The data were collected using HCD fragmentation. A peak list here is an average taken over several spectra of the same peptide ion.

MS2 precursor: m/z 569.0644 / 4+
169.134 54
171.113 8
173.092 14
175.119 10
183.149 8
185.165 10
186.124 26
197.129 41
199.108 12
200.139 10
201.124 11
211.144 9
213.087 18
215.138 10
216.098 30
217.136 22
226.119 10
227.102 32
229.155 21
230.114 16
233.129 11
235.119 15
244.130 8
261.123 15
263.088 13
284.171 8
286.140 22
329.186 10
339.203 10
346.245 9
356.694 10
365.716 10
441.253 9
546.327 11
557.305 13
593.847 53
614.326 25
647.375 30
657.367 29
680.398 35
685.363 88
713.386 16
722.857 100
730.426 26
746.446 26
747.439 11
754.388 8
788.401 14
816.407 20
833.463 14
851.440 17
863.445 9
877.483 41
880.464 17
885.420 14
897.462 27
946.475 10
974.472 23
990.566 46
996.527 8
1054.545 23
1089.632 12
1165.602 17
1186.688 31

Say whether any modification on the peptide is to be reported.
No, none.

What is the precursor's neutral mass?
Result 2272.228 Da; calc: (m/z − 1.00728) × 4.

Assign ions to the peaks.
y3 = 346.245, y5 = 546.327, y6 = 647.375, y7 = 746.446, y8 = 877.483, y9 = 990.566, y10 = 1089.632, y11 = 1186.688, y11++ = 593.847, b2 = 215.138, b3++ = 186.124, b5 = 557.305, b6 = 614.326, b7 = 685.363, b8 = 816.407, b10 = 974.472, b2-H2O = 197.129, b9-H2O = 885.420, a7 = 657.367, a8 = 788.401, a10 = 946.475, internal-EAK = 329.186, internal-PVLM = 441.253, y7 isotope = 747.439

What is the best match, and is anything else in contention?
1. TIRADGAMSALPVLMVTAEAKK	very high, 99%

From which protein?
Chemotaxis protein CheY (cheY, P0AE67), residues 71 to 92.